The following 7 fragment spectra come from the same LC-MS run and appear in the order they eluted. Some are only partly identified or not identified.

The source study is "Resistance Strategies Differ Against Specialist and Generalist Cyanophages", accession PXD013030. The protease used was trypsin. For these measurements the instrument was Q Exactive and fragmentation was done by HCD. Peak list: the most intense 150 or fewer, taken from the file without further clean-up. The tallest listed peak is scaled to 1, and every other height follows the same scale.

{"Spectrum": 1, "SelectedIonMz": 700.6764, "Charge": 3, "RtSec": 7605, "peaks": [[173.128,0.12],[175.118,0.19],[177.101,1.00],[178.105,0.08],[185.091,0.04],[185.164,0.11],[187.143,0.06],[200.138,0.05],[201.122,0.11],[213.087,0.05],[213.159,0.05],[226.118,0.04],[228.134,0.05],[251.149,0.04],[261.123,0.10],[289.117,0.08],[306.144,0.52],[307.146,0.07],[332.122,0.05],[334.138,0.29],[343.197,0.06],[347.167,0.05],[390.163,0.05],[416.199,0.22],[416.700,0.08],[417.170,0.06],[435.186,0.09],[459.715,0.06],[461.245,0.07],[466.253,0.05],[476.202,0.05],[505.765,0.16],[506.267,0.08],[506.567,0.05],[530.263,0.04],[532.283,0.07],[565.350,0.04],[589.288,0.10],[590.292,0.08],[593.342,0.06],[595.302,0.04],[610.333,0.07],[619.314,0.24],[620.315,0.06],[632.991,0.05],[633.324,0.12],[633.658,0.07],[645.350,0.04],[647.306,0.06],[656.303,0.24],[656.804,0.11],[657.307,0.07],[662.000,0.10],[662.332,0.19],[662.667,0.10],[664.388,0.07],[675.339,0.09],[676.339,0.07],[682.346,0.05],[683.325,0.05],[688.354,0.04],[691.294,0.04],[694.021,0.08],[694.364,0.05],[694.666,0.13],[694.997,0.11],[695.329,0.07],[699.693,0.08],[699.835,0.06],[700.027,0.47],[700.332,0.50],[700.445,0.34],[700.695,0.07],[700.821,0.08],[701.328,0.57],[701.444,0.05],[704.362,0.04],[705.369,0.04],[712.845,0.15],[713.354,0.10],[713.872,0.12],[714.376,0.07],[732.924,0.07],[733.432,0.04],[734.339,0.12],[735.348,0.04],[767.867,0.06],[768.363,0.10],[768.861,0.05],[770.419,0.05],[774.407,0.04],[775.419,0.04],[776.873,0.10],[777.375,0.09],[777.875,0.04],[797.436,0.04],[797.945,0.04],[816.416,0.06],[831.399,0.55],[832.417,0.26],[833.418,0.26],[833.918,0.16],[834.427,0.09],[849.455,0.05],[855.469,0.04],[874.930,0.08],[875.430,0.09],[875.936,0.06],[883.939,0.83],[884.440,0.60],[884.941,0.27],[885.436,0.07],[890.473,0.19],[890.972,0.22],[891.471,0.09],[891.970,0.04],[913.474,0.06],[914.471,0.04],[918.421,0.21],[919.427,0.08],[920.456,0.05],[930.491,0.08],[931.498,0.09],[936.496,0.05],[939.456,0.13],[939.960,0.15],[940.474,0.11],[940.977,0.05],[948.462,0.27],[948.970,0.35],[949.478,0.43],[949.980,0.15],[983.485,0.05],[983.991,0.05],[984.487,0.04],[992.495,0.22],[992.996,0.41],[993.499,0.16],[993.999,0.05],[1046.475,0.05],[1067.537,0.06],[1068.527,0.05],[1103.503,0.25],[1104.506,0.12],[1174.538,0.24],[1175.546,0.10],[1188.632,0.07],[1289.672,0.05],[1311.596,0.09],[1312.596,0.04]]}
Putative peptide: [Carbamidomethyl]-FETLQLHAGQSPDSATNAR
Est. probability: 0.80
Other candidates: FE[Carbamidomethyl]TLQLHAGQSPDSATNAR, 0.05; other, 0.15
The peaks do not settle the modification site.
Assignments for the leading candidate:
175.118: y1
177.101: a1
178.105: a1 isotope
185.091: internal-SP
213.087: internal-PD
251.149: internal-LH
306.144: a2
307.146: a2 isotope
334.138: b2
343.197: internal-TLQ
416.199: y8^2
416.700: y8^2 isotope
435.186: b3
459.715: y9^2
461.245: y4
530.263: b4-18
532.283: y5
619.314: y6
620.315: y6 isotope
656.303: y13^2
656.804: y13^2 isotope
657.307: y13^2 2nd isotope
694.666: p-18^3
694.997: p-18^3 isotope
695.329: p-18^3 2nd isotope
712.845: y14^2
734.339: y7
735.348: y7 isotope
767.867: y15-18^2
768.363: y15-17^2
768.861: y15-17^2 isotope
776.873: y15^2
777.375: y15^2 isotope
777.875: y15^2 2nd isotope
831.399: y8
833.418: y16^2
833.918: y16^2 isotope
834.427: y16^2 2nd isotope
874.930: y17-18^2
875.430: y17-18^2 isotope
875.936: y17-18^2 2nd isotope
883.939: y17^2
884.440: y17^2 isotope
884.941: y17^2 2nd isotope
885.436: y17^2 3rd isotope
918.421: y9
919.427: y9 isotope
939.456: y18-18^2
939.960: y18-18^2 isotope
948.462: y18^2
948.970: y18^2 isotope
949.478: y18^2 2nd isotope
949.980: y18^2 3rd isotope
1046.475: y10
1103.503: y11
1104.506: y11 isotope
1174.538: y12
1175.546: y12 isotope
1311.596: y13
1312.596: y13 isotope

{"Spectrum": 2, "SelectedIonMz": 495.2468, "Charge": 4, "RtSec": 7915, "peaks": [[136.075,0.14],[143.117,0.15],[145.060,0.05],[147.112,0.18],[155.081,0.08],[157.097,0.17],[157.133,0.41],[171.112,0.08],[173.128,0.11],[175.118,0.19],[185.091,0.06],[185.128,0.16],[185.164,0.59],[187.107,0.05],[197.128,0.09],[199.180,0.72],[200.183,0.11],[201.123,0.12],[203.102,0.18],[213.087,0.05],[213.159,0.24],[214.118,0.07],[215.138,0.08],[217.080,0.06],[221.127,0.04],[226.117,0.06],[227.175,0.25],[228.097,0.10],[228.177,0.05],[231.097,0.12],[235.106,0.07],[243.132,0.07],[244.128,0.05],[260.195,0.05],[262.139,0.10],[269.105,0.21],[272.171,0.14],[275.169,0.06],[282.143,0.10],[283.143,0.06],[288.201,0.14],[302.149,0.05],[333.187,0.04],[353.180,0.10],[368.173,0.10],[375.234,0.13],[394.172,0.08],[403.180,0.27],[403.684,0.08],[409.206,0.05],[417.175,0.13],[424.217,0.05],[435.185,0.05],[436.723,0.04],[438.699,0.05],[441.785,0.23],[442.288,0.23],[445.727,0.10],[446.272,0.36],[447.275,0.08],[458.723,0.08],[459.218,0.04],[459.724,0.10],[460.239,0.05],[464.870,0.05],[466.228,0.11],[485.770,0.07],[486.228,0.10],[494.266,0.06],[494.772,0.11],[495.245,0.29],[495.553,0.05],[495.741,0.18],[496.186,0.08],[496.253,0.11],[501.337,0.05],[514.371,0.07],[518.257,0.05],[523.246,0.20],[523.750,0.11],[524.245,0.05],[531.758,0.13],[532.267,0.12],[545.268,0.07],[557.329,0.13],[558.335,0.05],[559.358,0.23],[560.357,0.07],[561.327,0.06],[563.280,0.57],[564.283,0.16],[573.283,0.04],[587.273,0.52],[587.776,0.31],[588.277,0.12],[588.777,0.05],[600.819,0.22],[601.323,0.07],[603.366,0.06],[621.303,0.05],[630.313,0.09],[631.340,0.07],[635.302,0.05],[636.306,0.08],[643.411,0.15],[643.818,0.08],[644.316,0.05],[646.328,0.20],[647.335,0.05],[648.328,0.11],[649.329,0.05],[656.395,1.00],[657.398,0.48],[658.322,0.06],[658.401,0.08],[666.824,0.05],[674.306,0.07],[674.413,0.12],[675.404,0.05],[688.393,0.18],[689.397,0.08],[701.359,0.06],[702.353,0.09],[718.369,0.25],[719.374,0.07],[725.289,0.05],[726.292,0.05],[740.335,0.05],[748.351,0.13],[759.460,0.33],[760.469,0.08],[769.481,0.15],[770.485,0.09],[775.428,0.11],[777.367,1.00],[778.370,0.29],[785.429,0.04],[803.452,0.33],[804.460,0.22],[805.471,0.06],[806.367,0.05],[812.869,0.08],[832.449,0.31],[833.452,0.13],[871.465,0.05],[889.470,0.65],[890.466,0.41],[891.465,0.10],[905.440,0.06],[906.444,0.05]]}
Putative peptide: MHVNPSHLEQLQPGFDK isolated at M+1
Est. probability: 0.98
Other candidates: none
Assignments:
147.112: y1
244.128: y2-18
262.139: y2
269.105: b2
282.143: y5^2
368.173: b3
409.206: y3
458.723: b8^2
466.228: y4
523.246: b9^2
523.750: b9^2 isotope
545.268: y5-18
563.280: y5
564.283: y5 isotope
587.273: b10^2
587.776: b10^2 isotope
588.277: b10^2 2nd isotope
588.777: b10^2 3rd isotope
635.302: b11-17^2
643.818: b11^2
644.316: b11^2 isotope
674.306: y6-17

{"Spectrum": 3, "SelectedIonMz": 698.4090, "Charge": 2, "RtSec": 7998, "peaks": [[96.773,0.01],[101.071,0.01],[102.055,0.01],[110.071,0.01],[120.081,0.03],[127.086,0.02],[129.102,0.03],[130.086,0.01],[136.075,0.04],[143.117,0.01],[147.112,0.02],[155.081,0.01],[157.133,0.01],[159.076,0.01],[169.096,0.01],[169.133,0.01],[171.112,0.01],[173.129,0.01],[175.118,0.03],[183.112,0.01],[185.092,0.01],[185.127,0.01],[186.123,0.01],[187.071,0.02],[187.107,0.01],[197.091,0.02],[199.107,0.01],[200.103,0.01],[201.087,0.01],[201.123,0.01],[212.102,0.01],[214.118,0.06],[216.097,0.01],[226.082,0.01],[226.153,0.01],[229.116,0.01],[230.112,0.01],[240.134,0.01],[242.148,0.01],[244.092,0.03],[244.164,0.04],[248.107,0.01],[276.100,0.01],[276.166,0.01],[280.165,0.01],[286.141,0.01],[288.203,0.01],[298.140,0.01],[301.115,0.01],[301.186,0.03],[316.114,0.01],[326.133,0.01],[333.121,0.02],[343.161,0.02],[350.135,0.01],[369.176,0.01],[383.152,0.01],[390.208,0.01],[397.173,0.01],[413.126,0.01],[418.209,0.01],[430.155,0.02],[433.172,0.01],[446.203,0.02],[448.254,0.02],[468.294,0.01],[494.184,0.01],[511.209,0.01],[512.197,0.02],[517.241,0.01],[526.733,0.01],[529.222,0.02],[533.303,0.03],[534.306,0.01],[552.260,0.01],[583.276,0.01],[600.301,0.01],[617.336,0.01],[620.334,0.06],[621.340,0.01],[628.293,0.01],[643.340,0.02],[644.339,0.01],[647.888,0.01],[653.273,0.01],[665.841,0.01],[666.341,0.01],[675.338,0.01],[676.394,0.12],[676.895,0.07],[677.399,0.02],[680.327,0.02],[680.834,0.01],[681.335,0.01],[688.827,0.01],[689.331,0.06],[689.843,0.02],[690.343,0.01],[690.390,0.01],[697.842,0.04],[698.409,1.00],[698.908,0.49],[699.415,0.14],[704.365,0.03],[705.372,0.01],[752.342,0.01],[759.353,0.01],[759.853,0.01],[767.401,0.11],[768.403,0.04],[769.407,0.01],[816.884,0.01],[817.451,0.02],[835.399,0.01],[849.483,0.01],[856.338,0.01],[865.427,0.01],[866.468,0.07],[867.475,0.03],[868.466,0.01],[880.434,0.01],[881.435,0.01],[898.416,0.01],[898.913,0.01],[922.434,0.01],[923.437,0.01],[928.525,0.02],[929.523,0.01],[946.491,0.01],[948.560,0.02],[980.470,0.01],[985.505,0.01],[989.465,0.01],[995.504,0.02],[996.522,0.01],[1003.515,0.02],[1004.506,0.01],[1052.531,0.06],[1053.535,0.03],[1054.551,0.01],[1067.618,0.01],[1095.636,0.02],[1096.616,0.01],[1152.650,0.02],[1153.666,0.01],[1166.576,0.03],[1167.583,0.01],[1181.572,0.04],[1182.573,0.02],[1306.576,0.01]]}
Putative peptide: TPLRPGGGIVFGPK
Est. probability: 0.90
Other candidates: none
Assignments:
120.081: imm F
129.102: y1-18
130.086: y1-17
147.112: y1
171.112: a2
199.107: b2
226.153: y2-18
244.164: y2
301.186: y3
448.254: y4
468.294: b4
647.888: y13^2
698.409: p^2
698.908: p^2 isotope
699.415: p^2 2nd isotope
849.483: b9
928.525: y10
929.523: y10 isotope
948.560: b10
1095.636: b11
1152.650: b12

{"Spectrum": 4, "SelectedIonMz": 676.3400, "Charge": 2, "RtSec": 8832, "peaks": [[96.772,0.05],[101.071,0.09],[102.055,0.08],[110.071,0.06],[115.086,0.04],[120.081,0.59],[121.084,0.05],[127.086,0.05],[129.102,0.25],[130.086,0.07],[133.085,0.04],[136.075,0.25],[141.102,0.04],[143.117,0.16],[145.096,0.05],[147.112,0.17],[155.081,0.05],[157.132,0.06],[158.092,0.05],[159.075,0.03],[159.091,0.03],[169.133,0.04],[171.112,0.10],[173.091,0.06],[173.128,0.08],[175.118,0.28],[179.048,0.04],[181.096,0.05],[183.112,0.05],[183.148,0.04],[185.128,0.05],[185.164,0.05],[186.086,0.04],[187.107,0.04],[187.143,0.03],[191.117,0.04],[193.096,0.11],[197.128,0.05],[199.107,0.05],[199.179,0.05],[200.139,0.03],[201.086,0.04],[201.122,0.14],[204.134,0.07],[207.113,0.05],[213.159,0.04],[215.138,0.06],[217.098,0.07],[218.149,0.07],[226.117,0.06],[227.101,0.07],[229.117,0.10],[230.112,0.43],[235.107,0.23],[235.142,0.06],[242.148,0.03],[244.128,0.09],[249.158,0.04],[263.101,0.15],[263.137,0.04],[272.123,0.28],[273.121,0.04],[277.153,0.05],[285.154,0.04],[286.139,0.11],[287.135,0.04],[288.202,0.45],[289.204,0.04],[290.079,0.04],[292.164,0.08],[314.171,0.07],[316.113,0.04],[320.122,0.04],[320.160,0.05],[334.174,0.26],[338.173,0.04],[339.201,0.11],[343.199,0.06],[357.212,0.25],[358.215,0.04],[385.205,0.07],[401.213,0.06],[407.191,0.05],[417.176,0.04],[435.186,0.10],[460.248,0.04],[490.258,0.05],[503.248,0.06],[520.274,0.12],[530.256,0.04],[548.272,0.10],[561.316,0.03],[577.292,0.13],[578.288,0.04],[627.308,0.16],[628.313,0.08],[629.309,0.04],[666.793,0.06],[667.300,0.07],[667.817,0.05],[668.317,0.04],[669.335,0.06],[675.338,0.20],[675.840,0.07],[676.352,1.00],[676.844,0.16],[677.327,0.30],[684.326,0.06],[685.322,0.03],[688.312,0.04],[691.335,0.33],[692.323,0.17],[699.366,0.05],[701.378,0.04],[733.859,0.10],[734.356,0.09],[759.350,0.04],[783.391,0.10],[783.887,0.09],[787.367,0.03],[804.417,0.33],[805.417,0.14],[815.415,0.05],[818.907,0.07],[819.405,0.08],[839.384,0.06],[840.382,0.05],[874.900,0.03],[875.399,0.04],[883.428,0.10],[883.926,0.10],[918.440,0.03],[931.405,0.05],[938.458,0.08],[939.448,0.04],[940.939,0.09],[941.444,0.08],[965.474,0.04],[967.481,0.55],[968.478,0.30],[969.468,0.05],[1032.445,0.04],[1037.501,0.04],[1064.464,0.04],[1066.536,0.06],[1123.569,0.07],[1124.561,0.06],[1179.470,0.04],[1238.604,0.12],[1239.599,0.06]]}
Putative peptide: LN[Deamidated]GVYLNSSDLR
Est. probability: 0.90
Other candidates: none
Assignments:
136.075: imm Y
158.092: y1-17
175.118: y1
201.122: a2
229.117: b2
272.123: internal-N[Deamidated]GV
286.139: b3
288.202: y2
289.204: y2 isotope
320.160: internal-GVY
357.212: a4
358.215: a4 isotope
385.205: b4
435.186: internal-N[Deamidated]GVY
490.258: y4
520.274: a5
530.256: b5-18
548.272: b5
577.292: y5
691.335: y6
804.417: y7
805.417: y7 isotope
967.481: y8
968.478: y8 isotope
1123.569: y10
1238.604: y11
1239.599: y11 isotope

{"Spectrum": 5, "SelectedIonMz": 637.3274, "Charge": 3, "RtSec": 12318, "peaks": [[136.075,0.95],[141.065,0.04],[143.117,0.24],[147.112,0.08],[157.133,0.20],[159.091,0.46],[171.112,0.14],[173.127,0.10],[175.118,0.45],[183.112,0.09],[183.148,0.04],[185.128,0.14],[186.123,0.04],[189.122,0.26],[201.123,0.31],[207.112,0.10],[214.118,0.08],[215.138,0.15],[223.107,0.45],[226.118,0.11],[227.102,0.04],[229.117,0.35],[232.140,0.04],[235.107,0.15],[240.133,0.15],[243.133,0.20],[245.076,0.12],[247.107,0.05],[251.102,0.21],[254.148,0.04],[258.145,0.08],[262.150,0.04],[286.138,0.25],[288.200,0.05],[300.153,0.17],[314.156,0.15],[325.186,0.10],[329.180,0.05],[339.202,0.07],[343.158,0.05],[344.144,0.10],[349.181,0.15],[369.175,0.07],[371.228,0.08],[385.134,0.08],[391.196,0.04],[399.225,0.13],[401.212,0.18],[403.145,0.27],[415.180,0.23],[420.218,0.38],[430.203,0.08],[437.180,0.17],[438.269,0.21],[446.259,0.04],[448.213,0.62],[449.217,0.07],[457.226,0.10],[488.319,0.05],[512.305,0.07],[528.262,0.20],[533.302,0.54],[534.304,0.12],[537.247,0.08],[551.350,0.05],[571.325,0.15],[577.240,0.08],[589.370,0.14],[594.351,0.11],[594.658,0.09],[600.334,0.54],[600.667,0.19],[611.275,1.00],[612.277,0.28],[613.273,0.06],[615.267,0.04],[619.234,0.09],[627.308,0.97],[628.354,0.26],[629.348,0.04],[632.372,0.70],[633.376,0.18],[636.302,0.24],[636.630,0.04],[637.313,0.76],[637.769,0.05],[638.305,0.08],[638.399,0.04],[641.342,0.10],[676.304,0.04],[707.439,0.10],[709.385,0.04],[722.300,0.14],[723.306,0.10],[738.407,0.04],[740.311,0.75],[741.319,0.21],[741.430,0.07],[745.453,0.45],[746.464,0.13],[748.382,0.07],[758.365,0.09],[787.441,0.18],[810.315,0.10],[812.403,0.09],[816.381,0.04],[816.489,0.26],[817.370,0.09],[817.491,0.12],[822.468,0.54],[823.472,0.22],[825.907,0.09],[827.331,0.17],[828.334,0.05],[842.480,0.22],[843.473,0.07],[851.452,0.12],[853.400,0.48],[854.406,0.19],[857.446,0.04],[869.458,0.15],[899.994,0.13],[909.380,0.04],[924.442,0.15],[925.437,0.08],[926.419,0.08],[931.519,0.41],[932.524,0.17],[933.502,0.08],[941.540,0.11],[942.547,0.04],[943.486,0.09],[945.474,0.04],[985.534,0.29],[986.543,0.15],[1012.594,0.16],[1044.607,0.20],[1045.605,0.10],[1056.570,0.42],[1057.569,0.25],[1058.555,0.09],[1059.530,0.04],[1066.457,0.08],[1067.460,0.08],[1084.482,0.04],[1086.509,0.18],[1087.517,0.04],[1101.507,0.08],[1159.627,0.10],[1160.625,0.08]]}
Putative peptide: LPGAVIGVDYALEYGTDR isolated at M+1
Est. probability: 0.99
Other candidates: none
Assignments:
136.075: imm Y
175.118: y1
183.148: a2
226.118: internal-PGA
325.186: internal-PGAV
339.202: b4
391.196: y3
430.203: y4-18
438.269: b5
448.213: y4
449.217: y4 isotope
551.350: b6
611.275: y5
612.277: y5 isotope
707.439: b8
722.300: y6-18
723.306: y6-18 isotope
740.311: y6
741.319: y6 isotope
812.403: y15-18^2
822.468: b9
823.472: b9 isotope
853.400: y7
854.406: y7 isotope
924.442: y8
925.437: y8 isotope
985.534: b10
986.543: b10 isotope
1056.570: b11
1057.569: b11 isotope

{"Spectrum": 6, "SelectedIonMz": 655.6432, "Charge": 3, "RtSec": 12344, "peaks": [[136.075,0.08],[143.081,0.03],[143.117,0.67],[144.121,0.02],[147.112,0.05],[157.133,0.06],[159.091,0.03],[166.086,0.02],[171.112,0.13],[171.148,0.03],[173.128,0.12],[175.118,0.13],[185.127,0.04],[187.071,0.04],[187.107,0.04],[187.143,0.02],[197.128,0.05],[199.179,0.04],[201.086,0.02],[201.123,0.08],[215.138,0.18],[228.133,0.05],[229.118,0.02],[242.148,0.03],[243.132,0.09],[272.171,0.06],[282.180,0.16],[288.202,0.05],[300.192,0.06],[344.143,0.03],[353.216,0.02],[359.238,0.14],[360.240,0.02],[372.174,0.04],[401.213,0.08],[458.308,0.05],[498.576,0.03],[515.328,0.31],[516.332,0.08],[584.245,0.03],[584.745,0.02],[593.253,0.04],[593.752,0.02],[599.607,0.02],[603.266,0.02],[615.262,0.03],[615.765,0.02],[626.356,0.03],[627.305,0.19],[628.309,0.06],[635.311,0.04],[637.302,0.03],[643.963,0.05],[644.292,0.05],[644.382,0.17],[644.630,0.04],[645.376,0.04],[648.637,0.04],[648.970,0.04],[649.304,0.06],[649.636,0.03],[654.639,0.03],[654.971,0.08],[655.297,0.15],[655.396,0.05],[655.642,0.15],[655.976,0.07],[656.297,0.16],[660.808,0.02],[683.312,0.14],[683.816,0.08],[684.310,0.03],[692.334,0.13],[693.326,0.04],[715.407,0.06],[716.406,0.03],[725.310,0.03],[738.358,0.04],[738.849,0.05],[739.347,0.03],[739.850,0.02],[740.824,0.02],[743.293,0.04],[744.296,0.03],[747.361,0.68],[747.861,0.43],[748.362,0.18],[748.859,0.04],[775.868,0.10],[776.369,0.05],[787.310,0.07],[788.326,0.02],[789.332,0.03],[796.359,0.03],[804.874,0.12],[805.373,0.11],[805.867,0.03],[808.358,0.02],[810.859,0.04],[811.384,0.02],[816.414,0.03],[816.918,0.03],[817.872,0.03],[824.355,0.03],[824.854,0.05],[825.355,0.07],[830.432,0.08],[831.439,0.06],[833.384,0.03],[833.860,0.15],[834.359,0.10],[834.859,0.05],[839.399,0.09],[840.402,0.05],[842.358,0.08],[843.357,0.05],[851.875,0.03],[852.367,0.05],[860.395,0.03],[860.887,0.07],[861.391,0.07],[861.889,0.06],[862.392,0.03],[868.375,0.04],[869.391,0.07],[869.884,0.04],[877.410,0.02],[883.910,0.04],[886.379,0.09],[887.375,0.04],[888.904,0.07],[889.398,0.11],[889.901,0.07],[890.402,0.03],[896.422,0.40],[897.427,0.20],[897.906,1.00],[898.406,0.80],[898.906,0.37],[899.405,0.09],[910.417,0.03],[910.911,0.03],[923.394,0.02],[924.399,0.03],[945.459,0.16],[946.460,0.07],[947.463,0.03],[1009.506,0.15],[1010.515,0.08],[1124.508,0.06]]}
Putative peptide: not identified

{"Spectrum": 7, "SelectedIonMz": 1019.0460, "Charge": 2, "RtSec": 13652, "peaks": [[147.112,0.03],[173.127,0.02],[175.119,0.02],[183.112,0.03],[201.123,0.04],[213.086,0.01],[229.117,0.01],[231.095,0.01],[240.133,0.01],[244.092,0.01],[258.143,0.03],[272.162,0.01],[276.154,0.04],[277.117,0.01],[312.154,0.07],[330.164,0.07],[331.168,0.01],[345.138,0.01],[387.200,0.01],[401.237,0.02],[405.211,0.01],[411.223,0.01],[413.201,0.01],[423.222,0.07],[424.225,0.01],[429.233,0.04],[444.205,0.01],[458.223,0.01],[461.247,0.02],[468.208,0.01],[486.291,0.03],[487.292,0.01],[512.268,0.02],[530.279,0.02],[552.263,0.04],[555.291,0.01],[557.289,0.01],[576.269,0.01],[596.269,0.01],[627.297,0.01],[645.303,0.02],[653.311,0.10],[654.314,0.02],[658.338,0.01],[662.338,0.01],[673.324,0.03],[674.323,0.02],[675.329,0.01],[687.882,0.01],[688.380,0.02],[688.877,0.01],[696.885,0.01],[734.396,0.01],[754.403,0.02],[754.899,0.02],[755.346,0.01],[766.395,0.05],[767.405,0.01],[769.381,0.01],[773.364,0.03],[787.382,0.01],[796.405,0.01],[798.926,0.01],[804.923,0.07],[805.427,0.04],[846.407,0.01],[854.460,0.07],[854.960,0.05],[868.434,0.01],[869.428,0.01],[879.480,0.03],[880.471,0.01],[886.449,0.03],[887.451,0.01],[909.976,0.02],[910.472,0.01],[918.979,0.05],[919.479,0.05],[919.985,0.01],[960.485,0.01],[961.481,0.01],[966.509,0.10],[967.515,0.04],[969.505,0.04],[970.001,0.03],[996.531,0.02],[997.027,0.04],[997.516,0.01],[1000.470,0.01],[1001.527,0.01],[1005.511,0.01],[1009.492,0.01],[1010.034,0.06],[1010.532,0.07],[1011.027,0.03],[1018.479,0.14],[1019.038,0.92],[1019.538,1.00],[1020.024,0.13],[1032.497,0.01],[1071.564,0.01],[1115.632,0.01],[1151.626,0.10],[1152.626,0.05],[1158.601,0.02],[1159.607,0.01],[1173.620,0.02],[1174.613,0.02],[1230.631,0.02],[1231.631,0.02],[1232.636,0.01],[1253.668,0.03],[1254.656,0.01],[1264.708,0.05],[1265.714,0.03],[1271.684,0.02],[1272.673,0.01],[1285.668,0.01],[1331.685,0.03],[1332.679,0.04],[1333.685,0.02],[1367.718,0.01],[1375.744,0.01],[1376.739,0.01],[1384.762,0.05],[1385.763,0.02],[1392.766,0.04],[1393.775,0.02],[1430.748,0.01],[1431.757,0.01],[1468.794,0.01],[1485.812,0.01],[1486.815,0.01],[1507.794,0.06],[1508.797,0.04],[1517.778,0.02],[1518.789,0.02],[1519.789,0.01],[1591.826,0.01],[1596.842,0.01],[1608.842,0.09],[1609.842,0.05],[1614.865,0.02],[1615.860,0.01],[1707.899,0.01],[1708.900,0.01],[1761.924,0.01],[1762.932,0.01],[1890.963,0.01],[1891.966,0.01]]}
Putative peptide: VTEVTDQLK[Carbamidomethyl]SLITEFEK
Est. probability: 0.90
Other candidates: none
Assignments:
147.112: y1
173.127: a2
183.112: b2-18
201.123: b2
213.086: internal-TE-18
229.117: internal-EV
231.095: internal-TE
244.092: internal-DQ
258.143: y2-18
276.154: y2
277.117: internal-EF
312.154: b3-18
330.164: b3
331.168: b3 isotope
345.138: internal-TDQ
401.237: a4
405.211: y3-18
411.223: b4-18
423.222: y3
424.225: y3 isotope
429.233: b4
444.205: internal-VTDQ
458.223: internal-TDQL
512.268: b5-18
530.279: b5
552.263: y4
627.297: b6-18
645.303: b6
653.311: y5
654.314: y5 isotope
687.882: y11-18^2
688.380: y11-17^2
688.877: y11-17^2 isotope
696.885: y11^2
754.403: y12^2
754.899: y12^2 isotope
766.395: y6
767.405: y6 isotope
773.364: b7
796.405: y13-17^2
798.926: b14-18^2
804.923: y13^2
805.427: y13^2 isotope
854.460: y14^2
854.960: y14^2 isotope
868.434: b8-18
879.480: y7
886.449: b8
887.451: b8 isotope
909.976: y15-18^2
910.472: y15-18^2 isotope
918.979: y15^2
919.479: y15^2 isotope
919.985: y15^2 2nd isotope
966.509: y8
967.515: y8 isotope
969.505: y16^2
970.001: y16^2 isotope
1010.034: p-18^2
1010.532: p-18^2 isotope
1011.027: p-18^2 2nd isotope
1019.038: p^2
1019.538: p^2 isotope
1071.564: b9
1151.626: y9
1152.626: y9 isotope
1158.601: b10
1159.607: b10 isotope
1253.668: b11-18
1254.656: b11-17
1264.708: y10
1265.714: y10 isotope
1271.684: b11
1375.744: y11-17
1376.739: y11-17 isotope
1384.762: b12
1385.763: b12 isotope
1392.766: y11
1393.775: y11 isotope
1468.794: b13-17
1485.812: b13
1486.815: b13 isotope
1507.794: y12
1508.797: y12 isotope
1591.826: y13-17
1596.842: b14-18
1608.842: y13
1609.842: y13 isotope
1614.865: b14
1615.860: b14 isotope
1707.899: y14
1708.900: y14 isotope
1761.924: b15
1762.932: b15 isotope
1890.963: b16
1891.966: b16 isotope